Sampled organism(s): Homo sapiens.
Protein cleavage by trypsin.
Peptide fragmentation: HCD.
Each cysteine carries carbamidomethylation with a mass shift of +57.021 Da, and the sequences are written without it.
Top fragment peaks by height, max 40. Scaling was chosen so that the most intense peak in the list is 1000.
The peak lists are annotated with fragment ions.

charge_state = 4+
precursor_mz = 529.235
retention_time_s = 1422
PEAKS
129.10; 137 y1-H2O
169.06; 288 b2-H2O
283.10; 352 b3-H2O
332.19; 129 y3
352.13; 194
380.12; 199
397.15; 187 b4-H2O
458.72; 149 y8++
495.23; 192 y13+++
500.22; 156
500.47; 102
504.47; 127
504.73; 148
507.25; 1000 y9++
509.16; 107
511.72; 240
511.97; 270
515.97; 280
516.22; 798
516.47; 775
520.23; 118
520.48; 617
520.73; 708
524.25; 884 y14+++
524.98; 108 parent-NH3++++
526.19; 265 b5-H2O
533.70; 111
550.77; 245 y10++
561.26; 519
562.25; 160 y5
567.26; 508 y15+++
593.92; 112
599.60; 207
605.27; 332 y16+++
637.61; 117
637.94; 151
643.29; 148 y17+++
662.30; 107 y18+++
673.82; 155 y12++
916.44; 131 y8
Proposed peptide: EGNNESHM[Oxidation]VSPPEKDDGQK 99%
Theoretical neutral mass: 2112.9018 Da
Intensity explained: 47%
Protein match: Coiled-coil domain-containing protein 40 (CCDC40, Q4G0X9)
Location: 24-42
Measured neutral mass: 2112.911 Da
Residues whose order the peaks leave open: M8-V9, P12-K14, G17-K19